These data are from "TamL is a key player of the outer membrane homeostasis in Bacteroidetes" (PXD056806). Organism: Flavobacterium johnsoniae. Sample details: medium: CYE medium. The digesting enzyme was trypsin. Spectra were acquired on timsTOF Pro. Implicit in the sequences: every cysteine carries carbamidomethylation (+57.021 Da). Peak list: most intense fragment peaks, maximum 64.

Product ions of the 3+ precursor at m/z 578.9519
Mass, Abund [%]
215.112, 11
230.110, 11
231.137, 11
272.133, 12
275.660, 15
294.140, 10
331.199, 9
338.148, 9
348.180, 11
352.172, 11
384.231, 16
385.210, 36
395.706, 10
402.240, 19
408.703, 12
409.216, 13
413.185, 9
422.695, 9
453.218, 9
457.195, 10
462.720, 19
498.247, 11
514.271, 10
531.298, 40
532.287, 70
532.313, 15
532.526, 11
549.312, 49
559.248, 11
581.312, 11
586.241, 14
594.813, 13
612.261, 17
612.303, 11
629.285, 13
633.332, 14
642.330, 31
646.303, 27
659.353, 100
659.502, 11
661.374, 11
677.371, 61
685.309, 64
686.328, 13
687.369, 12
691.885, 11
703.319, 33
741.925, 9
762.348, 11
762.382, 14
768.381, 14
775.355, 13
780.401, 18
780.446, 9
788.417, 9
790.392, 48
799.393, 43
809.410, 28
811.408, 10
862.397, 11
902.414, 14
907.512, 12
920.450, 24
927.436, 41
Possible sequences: not identified
Measured neutral mass: 1733.834 Da